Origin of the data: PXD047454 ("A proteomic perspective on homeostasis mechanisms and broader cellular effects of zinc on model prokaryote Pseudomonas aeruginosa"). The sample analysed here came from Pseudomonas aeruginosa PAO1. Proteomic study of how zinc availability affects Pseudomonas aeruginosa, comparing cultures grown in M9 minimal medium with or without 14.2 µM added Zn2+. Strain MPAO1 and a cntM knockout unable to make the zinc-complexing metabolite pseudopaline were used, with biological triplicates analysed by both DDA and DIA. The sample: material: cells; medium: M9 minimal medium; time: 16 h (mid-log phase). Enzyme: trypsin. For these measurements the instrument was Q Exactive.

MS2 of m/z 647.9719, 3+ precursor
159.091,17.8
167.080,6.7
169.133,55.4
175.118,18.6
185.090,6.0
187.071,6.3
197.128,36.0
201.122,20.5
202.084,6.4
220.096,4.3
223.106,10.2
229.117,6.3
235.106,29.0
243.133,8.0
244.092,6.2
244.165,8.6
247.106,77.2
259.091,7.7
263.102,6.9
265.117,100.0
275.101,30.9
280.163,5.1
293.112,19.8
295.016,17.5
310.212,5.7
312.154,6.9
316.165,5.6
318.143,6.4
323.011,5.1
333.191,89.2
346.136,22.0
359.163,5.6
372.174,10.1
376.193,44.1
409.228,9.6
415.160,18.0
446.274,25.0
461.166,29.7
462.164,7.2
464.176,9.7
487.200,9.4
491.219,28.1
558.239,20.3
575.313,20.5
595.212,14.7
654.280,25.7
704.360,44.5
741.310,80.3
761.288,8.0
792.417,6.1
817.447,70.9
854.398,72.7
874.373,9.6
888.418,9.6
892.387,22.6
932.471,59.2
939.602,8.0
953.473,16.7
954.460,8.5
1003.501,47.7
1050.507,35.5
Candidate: YGDQMPSLPVLSYDNSR (confidence 0.99)
Molecular formula: C84H128N22O29S; Error: +0.0 ppm; Matched intensity: 28%; Backbone bonds with an ion: 10 of 16; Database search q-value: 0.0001; Protein: Probable outer membrane protein (PA2760, Q9I083); Residues: 135-151; Protein's organism: Pseudomonas aeruginosa
Annotated peaks:
y_6	741.310
y_7	854.398
y_3	376.193
y_9	1050.507
y_4	491.219
y_5	654.280
b_8	892.387
y_1	175.118
y_8	953.473
b_5	595.212
b_4	464.176
b_8-H2O	874.373
b_7-H2O	761.288
LPV internal	310.212
y_3-NH3	359.163
Likely co-fragmented peptide: EYADLEEIWK/2 at m/z 648.31, with b_2 293.112, y_2 333.191, y_3 446.274, y_4 575.313, y_5 704.360, y_6 817.447, y_7 932.471, y_8 1003.501